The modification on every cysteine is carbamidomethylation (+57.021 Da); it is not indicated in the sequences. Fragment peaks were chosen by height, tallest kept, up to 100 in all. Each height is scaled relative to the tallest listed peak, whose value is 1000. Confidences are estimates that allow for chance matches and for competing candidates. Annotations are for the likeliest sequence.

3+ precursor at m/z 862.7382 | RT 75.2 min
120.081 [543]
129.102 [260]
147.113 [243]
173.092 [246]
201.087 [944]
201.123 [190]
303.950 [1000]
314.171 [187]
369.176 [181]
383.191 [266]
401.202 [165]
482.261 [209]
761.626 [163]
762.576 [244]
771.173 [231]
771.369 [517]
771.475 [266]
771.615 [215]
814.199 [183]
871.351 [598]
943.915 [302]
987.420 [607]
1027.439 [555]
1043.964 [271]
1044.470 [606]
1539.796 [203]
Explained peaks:
871.35: y7
1027.44: y9
943.92: y17^2
987.42: y18^2
1043.96: y19^2
201.09: b2
314.17: b3
401.20: b4
383.19: b4-H2O
482.26: b5-H2O
173.09: a2
201.12: LS internal
1044.47: y19^2 isotope
Putative peptide: AELSVLSAQTAMEVEGVGEDEEHR
How sure: 90%
Calculated monoisotopic mass: 2585.1915 Da; Precursor error: +0.5 ppm; Intensity explained: 55%; Bond coverage: 8 of 23; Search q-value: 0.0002; From protein: Striated muscle-specific serine/threonine-protein kinase (Speg, Q62407); Protein positions: 1575-1598; Protein's organism: Mus musculus; Neutral mass: 2585.193 Da; Order taken from the database: A1-E2, A8-E15, G16-V17, G18-R24

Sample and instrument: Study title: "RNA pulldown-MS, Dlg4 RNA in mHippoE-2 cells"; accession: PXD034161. The sample is from Mus musculus. Sample details: strain: mHippoE-2; material: hippocampal cell line lysate; extract: RNA pulldown, streptavidin-agarose, biotin elution. Proteins were subjected to digestion with trypsin. Tandem mass spectra were obtained on Q Exactive HF.